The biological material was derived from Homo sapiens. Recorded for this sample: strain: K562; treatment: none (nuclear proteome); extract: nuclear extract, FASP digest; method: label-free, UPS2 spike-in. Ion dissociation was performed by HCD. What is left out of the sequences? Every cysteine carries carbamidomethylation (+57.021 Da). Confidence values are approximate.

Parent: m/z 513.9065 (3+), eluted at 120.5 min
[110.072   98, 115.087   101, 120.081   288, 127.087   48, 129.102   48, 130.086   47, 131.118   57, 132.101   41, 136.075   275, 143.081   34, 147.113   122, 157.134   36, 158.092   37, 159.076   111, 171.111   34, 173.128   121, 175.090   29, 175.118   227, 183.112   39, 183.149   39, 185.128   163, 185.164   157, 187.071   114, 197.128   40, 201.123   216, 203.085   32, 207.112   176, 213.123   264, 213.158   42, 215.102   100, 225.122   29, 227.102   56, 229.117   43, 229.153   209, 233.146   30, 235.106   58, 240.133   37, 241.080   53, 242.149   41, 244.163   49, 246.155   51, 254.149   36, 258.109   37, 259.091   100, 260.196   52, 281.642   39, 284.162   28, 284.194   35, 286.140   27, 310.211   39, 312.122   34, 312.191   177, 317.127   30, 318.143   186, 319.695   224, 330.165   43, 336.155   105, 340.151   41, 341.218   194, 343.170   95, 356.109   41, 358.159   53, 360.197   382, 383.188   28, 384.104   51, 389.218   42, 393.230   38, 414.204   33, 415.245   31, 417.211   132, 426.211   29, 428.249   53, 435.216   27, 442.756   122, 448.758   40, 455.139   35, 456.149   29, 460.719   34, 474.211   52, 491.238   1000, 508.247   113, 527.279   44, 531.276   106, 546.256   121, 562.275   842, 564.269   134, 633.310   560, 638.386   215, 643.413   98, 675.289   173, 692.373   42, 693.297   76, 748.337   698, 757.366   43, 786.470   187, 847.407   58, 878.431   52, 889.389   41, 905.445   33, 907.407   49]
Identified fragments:
y1: 175.118
y2: 246.155
y3: 360.197
y4: 491.238
y5: 562.275
y5++: 281.642
y6: 633.310
y7: 748.337
y8: 847.407
b2: 235.106
b3: 336.155
b4: 435.216
b5: 564.269
b6: 693.297
b8: 907.407
y1-NH3: 158.092
y3-NH3: 343.170
y4-NH3: 474.211
b3-H2O: 318.143
b4-H2O: 417.211
b5-H2O: 546.256
b6-H2O: 675.289
b8-H2O: 889.389
a2: 207.112
AA-CO internal: 115.087
AA internal: 143.081
DA-CO internal: 159.076
TV-CO internal: 173.128
AM-CO internal: 175.090
TV-H2O internal: 183.112
DA internal: 187.071
TV internal: 201.123
AM internal: 203.085
VD internal: 215.102
VE internal: 229.117
EE-H2O internal: 241.080
DAA internal: 258.109
EE internal: 259.091
VDA internal: 286.140
AMN internal: 317.127
TVE internal: 330.165
VEE-H2O internal: 340.151
VEE internal: 358.159
Imm-Y: 136.075
Peptide call: YATVEEVDAAMNAR 0.99
Error: -3.8 ppm | Explained intensity: 61% | Bonds covered: 12 of 13